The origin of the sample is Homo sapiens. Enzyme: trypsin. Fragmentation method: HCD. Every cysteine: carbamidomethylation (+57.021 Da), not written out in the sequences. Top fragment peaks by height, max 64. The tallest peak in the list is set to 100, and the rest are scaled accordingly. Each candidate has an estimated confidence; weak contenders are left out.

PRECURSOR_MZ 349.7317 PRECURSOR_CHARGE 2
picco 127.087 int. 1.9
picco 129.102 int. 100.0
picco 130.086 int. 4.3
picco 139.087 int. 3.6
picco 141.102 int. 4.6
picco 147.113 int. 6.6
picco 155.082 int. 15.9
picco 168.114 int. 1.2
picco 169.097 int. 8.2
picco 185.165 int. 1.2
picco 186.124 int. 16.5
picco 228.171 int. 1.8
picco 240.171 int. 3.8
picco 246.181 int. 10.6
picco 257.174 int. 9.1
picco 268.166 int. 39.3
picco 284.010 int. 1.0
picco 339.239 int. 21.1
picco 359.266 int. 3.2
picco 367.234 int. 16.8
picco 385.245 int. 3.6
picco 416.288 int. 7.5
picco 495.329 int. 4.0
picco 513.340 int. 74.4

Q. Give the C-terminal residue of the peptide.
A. That is lysine (K).

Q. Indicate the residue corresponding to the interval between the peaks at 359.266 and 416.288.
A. The gap equals 57.022 and corresponds to glycine (G), which has a residue mass of 57.021.

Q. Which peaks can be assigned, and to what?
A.
ion	m/z
int PG-CO	127.087
y1-H2O	129.102
y1-NH3	130.086
y1	147.113
int PG	155.082
b2-H2O	168.114
b2-NH3	169.097
b2	186.124
y2-H2O	228.171
y2	246.181
y5²⁺	257.174
b6-NH3²⁺	268.166
y3	359.266
int PGLV	367.234
y4	416.288
y5	513.340

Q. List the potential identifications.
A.
* GKPGLVK [confident, 99%]